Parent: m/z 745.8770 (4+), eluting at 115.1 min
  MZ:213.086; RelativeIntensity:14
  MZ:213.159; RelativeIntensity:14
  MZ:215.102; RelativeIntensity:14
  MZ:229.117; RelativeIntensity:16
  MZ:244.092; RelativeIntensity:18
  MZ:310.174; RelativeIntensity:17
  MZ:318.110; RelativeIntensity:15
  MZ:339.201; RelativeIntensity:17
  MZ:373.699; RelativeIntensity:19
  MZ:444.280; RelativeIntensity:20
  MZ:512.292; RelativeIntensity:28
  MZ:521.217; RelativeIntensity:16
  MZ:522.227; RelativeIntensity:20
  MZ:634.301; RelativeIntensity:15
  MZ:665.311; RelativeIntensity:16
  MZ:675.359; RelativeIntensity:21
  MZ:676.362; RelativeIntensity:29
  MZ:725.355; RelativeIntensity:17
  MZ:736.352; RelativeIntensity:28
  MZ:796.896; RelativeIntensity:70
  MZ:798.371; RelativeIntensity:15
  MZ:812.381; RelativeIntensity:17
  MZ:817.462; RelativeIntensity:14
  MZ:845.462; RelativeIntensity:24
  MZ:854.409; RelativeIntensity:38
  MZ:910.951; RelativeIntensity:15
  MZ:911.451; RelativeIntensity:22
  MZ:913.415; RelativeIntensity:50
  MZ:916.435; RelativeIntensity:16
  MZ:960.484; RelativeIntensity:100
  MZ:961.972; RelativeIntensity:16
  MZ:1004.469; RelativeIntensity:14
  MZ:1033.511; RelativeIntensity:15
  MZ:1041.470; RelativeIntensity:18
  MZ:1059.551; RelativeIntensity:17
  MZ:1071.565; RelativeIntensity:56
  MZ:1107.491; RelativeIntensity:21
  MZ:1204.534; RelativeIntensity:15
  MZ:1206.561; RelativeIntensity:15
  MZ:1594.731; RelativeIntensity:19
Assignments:
521.217	y5
634.301	y6 +L
1071.565	y10
796.896	y15++
854.409	y16++ +D
910.951	y17++ +L
512.292	b4
675.359	b5 +Y
373.699	b6++ +A
845.462	b7 +V
960.484	b8 +D
1059.551	b9 +V
817.462	a7
213.086	internal DP
215.102	internal VD
229.117	internal LD
522.227	internal PDTAH
911.451	y17++ M+1
Proposed peptide: RVQQYAVDVTLDPDTAHPNLILSDDGK
ID confidence: fairly confident
Modifications: none; Elemental formula: C129H206N36O45; Error: -5.0 ppm; Measured neutral mass: 2979.479 Da; Stretches of unproven order: R1-Q4, P13-H17, P18-I21, S23-K27
Looks chimeric with: HNNWIAPTVYQGMYNATTR [z=3] - b5 665.311, y6 725.355, b6 736.352, y8 913.415, b9 1033.511, y9 1041.470, y10 1204.534

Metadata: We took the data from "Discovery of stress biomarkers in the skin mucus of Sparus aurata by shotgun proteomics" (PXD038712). Sample from Sparus aurata. Sample details: material: skin mucus; treatment: hypoxia. Digestion: trypsin. Instrument | Q Exactive.